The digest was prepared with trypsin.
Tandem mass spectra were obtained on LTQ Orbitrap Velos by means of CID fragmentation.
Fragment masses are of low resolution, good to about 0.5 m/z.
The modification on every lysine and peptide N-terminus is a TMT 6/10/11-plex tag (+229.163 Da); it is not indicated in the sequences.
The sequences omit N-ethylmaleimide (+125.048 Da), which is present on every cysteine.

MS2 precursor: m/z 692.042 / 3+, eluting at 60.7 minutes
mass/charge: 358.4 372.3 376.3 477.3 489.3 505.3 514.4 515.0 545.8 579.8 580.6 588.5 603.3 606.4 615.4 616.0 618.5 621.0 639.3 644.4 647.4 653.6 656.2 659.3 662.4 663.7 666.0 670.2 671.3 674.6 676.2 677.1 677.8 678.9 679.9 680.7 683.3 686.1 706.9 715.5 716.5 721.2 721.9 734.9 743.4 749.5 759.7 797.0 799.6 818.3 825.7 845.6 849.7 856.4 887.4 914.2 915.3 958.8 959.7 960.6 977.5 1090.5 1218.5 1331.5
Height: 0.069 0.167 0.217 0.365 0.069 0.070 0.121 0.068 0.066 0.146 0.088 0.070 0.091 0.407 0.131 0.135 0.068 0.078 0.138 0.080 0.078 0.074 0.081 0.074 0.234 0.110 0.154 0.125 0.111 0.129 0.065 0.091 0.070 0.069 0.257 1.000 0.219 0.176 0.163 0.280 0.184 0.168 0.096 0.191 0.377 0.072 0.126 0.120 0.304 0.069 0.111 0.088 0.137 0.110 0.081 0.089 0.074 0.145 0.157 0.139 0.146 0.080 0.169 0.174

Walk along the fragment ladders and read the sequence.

Precursor: m/z 692.042; charge: 3+; neutral mass: 2073.104 Da.

y ladder (C-terminus first), start = water + proton (19.018):
y1 376.3: +357.3 = K(+229.16)
y2 477.3: +101.0 = T
y3 606.4: +129.1 = E
y4 743.4: +137.0 = H
y5 856.4: +113.0 = L/I
End of the y ladder to MH+: 1217.7 = an unresolved gap

Reading the b ions from the N-terminus, with a proton (1.007) as the start:
b 662.4: +661.4 = an unresolved gap
b 749.5: +87.1 = S
b 977.5: +228.0 = C(+125.05)
b 1090.5: +113.0 = L/I
b 1218.5: +128.0 = Q

Result: [661.4]SCLQLHETK, incomplete where a mass is shown. Mass does not tell L from I, so L stands for either.

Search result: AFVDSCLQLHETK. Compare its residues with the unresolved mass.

- [TMT6plex]-AFVD: calculated 661.364, observed 661.4
The peptide's calculated mass is 2073.097 Da.

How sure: 99%
Ions assigned: {"y4^2": 372.3, "y1": 376.3, "y2": 477.3, "b6^2": 489.3, "b7^2": 545.8, "y3-H2O": 588.5, "y3": 606.4, "b4-H2O": 644.4, "b4": 662.4, "y8^2": 663.7, "parent-H2O^3": 686.1, "y9^2": 706.9, "b10^2": 734.9, "y4": 743.4, "b5": 749.5, "b11^2": 799.6, "y5": 856.4, "y12^2": 887.4, "b6": 977.5, "b7": 1090.5, "b8": 1218.5}